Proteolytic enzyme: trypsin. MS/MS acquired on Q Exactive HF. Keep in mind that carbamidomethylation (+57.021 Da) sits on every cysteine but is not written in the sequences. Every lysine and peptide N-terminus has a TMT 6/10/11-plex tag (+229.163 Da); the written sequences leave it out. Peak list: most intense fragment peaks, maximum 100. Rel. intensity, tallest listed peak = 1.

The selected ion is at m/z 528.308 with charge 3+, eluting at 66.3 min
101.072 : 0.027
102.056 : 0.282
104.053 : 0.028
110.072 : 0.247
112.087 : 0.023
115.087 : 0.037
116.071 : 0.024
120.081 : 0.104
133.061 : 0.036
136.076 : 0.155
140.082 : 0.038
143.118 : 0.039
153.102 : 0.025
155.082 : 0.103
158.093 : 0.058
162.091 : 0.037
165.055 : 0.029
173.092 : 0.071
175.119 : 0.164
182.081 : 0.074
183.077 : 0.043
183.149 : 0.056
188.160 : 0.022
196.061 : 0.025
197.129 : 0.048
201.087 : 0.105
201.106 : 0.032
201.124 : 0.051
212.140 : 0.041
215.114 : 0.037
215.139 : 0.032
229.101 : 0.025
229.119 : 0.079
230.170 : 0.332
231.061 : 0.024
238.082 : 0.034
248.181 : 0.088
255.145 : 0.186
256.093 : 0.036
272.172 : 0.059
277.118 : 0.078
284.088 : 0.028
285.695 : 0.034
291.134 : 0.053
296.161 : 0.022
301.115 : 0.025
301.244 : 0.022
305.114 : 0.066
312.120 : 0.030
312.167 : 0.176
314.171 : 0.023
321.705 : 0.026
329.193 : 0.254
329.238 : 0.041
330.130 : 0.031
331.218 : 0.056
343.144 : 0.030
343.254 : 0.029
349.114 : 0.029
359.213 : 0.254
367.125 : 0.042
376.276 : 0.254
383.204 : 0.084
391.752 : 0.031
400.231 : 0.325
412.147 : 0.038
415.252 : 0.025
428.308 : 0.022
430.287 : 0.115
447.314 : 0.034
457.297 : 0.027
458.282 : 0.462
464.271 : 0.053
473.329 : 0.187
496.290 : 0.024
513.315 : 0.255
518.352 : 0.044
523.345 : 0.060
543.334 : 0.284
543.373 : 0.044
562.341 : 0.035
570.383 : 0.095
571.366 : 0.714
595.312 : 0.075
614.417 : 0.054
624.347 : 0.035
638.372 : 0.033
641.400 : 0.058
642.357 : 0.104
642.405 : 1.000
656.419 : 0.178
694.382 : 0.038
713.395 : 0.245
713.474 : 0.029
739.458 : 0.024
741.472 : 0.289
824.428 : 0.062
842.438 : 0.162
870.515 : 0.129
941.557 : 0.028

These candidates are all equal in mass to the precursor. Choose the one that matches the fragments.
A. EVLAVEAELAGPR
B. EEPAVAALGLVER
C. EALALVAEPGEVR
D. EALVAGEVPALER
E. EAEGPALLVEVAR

Which one? A, EVLAVEAELAGPR.

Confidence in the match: near certain
Labelled peaks:
  102.056 immonium E
  112.087 immonium R-NH3
  155.082 int. GP
  158.093 y1-NH3+
  173.092 int. EA-CO
  175.119 y1+
  183.077 int. EA-H2O
  201.087 int. EA
  201.124 int. VE-CO
  229.119 int. VE
  230.170 whole tag
  255.145 y2-NH3+
  272.172 y2+
  296.161 int. AEL-H2O
  312.120 int. EAE-H2O
  312.167 y3-NH3+
  314.171 int. AEL
  329.193 y3+
  330.130 int. EAE
  331.218 a1+
  359.213 b1+
  383.204 y4-NH3+
  400.231 y4+
  430.287 a2+
  458.282 b2+
  496.290 y5-NH3+
  513.315 y5+
  543.373 a3+
  571.366 b3+
  624.347 y6-H2O+
  642.357 y6+
  642.405 b4+
  713.395 y7+
  713.474 a5+
  741.472 b5+
  824.428 y8-H2O+
  842.438 y8+
  870.515 b6+
  941.557 b7+